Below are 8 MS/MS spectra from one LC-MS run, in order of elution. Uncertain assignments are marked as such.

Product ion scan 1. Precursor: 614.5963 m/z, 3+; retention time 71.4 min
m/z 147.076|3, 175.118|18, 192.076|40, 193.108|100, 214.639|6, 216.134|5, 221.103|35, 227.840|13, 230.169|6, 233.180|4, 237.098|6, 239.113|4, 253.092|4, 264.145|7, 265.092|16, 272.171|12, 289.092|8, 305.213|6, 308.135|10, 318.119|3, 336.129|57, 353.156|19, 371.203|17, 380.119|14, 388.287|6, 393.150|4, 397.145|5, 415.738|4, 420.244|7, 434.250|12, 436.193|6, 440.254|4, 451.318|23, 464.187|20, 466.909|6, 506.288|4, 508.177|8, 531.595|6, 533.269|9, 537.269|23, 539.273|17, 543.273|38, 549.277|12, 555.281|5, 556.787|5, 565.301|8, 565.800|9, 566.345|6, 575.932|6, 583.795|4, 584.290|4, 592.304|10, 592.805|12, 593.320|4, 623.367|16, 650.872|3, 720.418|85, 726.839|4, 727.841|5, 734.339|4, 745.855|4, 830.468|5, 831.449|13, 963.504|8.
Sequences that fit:
#1 [TMTpro]-NSSS[Phospho]SSS[Phospho]PSERPR	25%
#2 [TMTpro]-NSSSS[Phospho]SS[Phospho]PSERPR	15%
#3 [TMTpro]-NSSS[Phospho]S[Phospho]SSPSERPR	10%
#4 [TMTpro]-NSSSSS[Phospho]S[Phospho]PSERPR	10%
#5 anything else	40%
Too few site-determining ions to place the modification firmly.
Peak identities (best match): y1 175.118, y3²⁺ 214.639, y2 272.171, intact tag 305.213, y6²⁺ 371.203, b2 506.288, b3 593.320

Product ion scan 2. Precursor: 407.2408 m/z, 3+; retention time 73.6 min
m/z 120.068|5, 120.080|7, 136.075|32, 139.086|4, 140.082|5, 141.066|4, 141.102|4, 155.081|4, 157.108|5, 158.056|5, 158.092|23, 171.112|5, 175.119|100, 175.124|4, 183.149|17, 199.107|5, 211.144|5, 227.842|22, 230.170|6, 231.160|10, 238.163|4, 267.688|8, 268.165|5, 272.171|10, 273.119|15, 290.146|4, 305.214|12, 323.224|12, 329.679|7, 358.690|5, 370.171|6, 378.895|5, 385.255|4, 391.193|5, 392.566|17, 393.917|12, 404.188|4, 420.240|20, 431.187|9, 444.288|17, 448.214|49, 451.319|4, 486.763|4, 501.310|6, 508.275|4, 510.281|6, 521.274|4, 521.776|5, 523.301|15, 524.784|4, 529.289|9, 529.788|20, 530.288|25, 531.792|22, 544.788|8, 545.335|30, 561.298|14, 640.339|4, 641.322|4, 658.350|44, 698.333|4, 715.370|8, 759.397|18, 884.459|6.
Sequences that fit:
#1 [TMTpro]-RTPIGTDR	99%
Formula: C45[13C]7H91N15[15N]2O16; Theoretical neutral mass: 1218.7005 Da; Share of listed intensity explained: 53%; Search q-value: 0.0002; From protein: Tyrosine-protein kinase BAZ1B (BAZ1B, Q9UIG0); Residues whose order the peaks leave open: none
Peak identities: y1-H2O 157.108, y1-NH3 158.092, int. IG 171.112, y1 175.119, int. PI-CO 183.149, int. TP 199.107, int. PI 211.144, b1²⁺ 231.160, int. PIG 268.165, y2-NH3 273.119, y2 290.146, intact tag 305.214, y6²⁺ 329.679, y3 391.193, y4-NH3 431.187, y4 448.214, b7²⁺ 523.301, b2-NH3 545.335, y5 561.298, y6-H2O 640.339, y6-NH3 641.322, y6 658.350, y7 759.397

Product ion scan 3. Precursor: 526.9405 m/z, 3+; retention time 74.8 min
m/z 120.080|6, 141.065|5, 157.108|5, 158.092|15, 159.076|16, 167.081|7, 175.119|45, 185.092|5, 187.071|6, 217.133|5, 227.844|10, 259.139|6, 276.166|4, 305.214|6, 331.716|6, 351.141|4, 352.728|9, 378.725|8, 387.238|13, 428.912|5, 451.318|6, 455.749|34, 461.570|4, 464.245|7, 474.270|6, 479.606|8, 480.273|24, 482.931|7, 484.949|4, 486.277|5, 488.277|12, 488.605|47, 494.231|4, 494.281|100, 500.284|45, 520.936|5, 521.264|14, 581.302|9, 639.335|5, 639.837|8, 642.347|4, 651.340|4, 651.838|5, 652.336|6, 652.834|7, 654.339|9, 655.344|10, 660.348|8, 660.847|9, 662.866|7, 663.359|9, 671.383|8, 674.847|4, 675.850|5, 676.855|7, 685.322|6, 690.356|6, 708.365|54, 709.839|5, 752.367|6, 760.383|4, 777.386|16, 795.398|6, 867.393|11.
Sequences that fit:
#1 [TMTpro]-RSRS[Phospho]PFSTTR	98%
Formula: C57[13C]7H109N20[15N]2O22P; Theoretical neutral mass: 1577.8000 Da; Share of listed intensity explained: 41%; From protein: E3 ubiquitin-protein ligase Praja-1 (PJA1, Q8NG27); Residues whose order the peaks leave open: R1-R3, P5-F6, S7-T8
Peak identities: imm. F 120.080, y1-H2O 157.108, y1-NH3 158.092, y1 175.119, y2-NH3 259.139, y2 276.166, intact tag 305.214, b3²⁺ 352.728, b4-H3PO4²⁺ 387.238, y4 464.245, parent-H3PO4³⁺ 494.281, parent-H2O³⁺ 520.936, parent-NH3³⁺ 521.264, y6-H2O 690.356, y6 708.365, y7-H3PO4 777.386

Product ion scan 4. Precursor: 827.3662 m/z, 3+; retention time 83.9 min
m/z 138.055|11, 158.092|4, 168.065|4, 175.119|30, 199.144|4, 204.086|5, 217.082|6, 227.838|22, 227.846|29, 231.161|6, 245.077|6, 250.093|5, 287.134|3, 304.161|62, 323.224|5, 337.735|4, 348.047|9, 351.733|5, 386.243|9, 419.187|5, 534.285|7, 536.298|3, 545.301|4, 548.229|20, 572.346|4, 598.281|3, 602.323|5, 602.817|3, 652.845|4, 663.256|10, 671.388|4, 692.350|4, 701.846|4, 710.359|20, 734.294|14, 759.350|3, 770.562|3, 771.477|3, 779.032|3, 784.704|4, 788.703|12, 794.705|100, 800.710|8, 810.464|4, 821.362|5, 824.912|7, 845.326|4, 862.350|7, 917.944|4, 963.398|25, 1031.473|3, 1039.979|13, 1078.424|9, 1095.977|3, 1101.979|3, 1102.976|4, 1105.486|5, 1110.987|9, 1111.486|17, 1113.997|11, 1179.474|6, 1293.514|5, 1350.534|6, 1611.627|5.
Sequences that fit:
#1 [TMTpro]-RQLS[Phospho]SSSGNTDTQADEDER	95%
Formula: C87[13C]7H156N29[15N]2O45P; Theoretical neutral mass: 2479.0785 Da; Share of listed intensity explained: 66%; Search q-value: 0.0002; From protein: CAP-Gly domain-containing linker protein 1 (CLIP1, P30622); Residues whose order the peaks leave open: Q2-L3
Peak identities: y1-NH3 158.092, y1 175.119, int. TD 217.082, b1²⁺ 231.161, int. DE 245.077, y2-NH3 287.134, y2 304.161, b3²⁺ 351.733, b4-H3PO4²⁺ 386.243, y3 419.187, b8-H3PO4²⁺ 545.301, y4 548.229, b2-NH3 572.346, b9-H3PO4²⁺ 602.323, b10-H3PO4²⁺ 652.845, y5 663.256, b11-H3PO4²⁺ 710.359, y6 734.294, b11²⁺ 759.350, b4-H3PO4 771.477, parent-H3PO4³⁺ 794.705, parent-H2O³⁺ 821.362, b13-H3PO4²⁺ 824.912, y7-NH3 845.326, y7 862.350, b15-H3PO4²⁺ 917.944, y8 963.398, b17-H3PO4²⁺ 1039.979, y9 1078.424, y10 1179.474, y11 1293.514, y12 1350.534, y15 1611.627

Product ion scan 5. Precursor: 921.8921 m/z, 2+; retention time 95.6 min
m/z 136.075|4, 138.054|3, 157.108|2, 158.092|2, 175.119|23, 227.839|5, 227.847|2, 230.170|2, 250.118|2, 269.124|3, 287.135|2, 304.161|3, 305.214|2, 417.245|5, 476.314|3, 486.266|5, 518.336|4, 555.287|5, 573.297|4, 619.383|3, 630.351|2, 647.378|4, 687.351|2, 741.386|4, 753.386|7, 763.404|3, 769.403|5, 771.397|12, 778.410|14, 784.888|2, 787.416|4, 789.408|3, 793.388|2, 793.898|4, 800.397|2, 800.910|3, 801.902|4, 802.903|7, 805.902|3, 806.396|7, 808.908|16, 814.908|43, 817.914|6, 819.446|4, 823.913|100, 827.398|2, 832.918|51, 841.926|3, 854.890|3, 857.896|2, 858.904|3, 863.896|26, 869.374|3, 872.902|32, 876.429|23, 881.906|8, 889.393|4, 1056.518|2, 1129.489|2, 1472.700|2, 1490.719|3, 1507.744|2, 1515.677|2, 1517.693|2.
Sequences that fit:
#1 [TMTpro]-GREC[Carbamidomethyl]S[Phospho]PTSS[Phospho]LER	85%
#2 [TMTpro]-GREC[Carbamidomethyl]S[Phospho]PTS[Phospho]SLER	10%
Too few site-determining ions to place the modification firmly.
Formula: C61[13C]7H118N20[15N]2O31P2S; Theoretical neutral mass: 1841.7705 Da; Share of listed intensity explained: 25%; From protein: PHD and RING finger domain-containing protein 1 (PHRF1, Q9P1Y6); Residues whose order the peaks leave open: G1-R2, C4-S5, P6-S9
Peak identities (best match): y1-H2O 157.108, y1-NH3 158.092, y1 175.119, y2-NH3 287.135, y2 304.161, intact tag 305.214, y3 417.245, y4-H3PO4 486.266, b2 518.336, y5-H3PO4 573.297, a3 619.383, b3-NH3 630.351, b3 647.378, y7-H3PO4 771.397, y7 869.374, parent-H3PO4²⁺ 872.902, b5-H3PO4 876.429

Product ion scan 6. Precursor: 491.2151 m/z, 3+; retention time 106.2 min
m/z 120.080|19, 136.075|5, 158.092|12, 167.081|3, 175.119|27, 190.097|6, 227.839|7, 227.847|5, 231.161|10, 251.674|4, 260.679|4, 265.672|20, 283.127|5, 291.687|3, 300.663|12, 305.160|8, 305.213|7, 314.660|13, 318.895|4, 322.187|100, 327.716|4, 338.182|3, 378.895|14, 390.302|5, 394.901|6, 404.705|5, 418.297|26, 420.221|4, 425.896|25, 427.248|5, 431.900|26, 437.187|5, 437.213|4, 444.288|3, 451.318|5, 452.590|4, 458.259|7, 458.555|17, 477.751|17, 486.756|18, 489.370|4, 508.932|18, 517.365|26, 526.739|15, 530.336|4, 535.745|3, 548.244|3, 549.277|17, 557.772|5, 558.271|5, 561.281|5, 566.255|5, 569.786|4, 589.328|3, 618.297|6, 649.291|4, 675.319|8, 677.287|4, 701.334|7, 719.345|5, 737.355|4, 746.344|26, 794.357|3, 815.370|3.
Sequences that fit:
#1 [TMTpro]-RS[Phospho]PT[Phospho]EDFR	99%
Formula: C50[13C]7H93N15[15N]2O24P2; Theoretical neutral mass: 1470.6230 Da; Share of listed intensity explained: 45%; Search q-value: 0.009; From protein: RNA-binding protein 12B (RBM12B, Q8IXT5); Residues whose order the peaks leave open: P3-T4
Peak identities: imm. F 120.080, y1-NH3 158.092, y1 175.119, b1²⁺ 231.161, b2-H3PO4²⁺ 265.672, y2-NH3 305.160, intact tag 305.213, b2²⁺ 314.660, y2 322.187, b4-H3PO4²⁺ 404.705, y3 437.213, parent-H3PO4³⁺ 458.555, b6-H3PO4²⁺ 526.739, b2-H3PO4 530.336, y4-H2O 548.244, y4 566.255, y5-H3PO4 649.291, y6-H3PO4 746.344

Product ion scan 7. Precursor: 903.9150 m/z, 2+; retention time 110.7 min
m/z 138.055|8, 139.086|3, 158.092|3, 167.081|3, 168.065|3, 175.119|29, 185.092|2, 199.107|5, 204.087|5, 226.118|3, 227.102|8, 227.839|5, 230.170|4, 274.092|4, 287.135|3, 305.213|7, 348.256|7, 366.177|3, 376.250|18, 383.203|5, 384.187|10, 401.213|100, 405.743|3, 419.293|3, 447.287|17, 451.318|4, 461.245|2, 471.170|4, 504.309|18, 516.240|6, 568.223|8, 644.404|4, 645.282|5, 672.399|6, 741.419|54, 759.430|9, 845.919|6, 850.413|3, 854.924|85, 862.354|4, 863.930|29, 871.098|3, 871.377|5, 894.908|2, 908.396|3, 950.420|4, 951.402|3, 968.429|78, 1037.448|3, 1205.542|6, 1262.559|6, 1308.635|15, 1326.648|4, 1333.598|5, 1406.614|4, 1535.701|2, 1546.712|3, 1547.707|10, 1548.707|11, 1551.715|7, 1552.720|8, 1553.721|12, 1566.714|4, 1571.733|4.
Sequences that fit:
#1 [TMTpro]-AAGPAS[Phospho]PPEEDPER	99%
Formula: C67[13C]7H117N18[15N]2O30P; Theoretical neutral mass: 1805.8158 Da; Share of listed intensity explained: 76%; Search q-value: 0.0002; From protein: Zinc finger protein 512B (ZNF512B, Q96KM6); Residues whose order the peaks leave open: P4-A5, P8-E9, P12-E13
Peak identities: y1-NH3 158.092, y1 175.119, int. PE-CO 199.107, int. AGP 226.118, int. PE 227.102, y2-NH3 287.135, intact tag 305.213, a1 348.256, b1 376.250, y3-H2O 383.203, y3-NH3 384.187, y3 401.213, a2 419.293, b2 447.287, int. PEED 471.170, b3 504.309, y4 516.240, y9²⁺ 568.223, a5 644.404, y5 645.282, b5 672.399, b6-H3PO4 741.419, parent-H3PO4²⁺ 854.924, y7 871.377, parent-H2O²⁺ 894.908, y8-H2O 950.420, y8-NH3 951.402, y8 968.429, y9-H3PO4 1037.448, y11-H3PO4 1205.542, y12-H3PO4 1262.559, b11-H3PO4 1308.635, y13-H3PO4 1333.598, b11 1406.614

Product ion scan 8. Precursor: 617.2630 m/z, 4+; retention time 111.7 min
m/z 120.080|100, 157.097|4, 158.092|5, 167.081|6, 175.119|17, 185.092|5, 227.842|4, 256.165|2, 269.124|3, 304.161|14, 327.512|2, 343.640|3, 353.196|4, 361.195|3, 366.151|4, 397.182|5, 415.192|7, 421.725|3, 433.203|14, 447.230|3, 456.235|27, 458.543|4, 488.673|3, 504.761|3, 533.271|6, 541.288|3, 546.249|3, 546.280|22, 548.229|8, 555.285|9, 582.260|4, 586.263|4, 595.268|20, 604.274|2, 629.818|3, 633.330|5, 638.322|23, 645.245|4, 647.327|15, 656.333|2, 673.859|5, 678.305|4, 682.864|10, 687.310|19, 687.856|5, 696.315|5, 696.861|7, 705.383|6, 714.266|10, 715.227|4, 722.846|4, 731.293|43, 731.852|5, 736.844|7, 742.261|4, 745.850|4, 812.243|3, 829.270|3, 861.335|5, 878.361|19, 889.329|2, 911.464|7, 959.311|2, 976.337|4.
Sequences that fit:
#1 [TMTpro]-ERDHS[Phospho]PTPSVFNS[Phospho]DEER	99%
Formula: C90[13C]7H151N27[15N]2O42P2; Theoretical neutral mass: 2465.0222 Da; Share of listed intensity explained: 72%; From protein: Pre-mRNA 3'-end-processing factor FIP1 (FIP1L1, Q6UN15); Residues whose order the peaks leave open: E1-D3, S5-T7, P8-S9
Peak identities: imm. F 120.080, int. PS-CO 157.097, y1-NH3 158.092, int. PS-H2O 167.081, y1 175.119, int. PS 185.092, y2 304.161, b3²⁺ 353.196, y6-H3PO4²⁺ 366.151, y3-H2O 415.192, b4²⁺ 421.725, y3 433.203, b5-H3PO4²⁺ 456.235, y7²⁺ 488.673, b6-H3PO4²⁺ 504.761, y4 548.229, b7-H3PO4²⁺ 555.285, b7-H2O²⁺ 595.268, b7²⁺ 604.274, b9-H3PO4²⁺ 647.327, b9-H2O²⁺ 687.310, b9²⁺ 696.315, b10-H3PO4²⁺ 696.861, b3 705.383, y5 715.227, y6-H3PO4 731.293, b10-H2O²⁺ 736.844, b10²⁺ 745.850, y6-NH3 812.243, y6 829.270, y7-H3PO4 878.361, b5-H3PO4 911.464, y7-NH3 959.311, y7 976.337

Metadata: Biological source: Homo sapiens. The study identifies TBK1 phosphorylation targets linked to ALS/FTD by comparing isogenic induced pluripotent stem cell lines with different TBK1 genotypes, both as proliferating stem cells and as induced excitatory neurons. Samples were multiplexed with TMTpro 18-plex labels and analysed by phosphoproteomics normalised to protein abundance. Sample conditions: method: TMTpro 18-plex, Orbitrap HCD MS2. Digestion was done with trypsin. Fragmentation mode: HCD.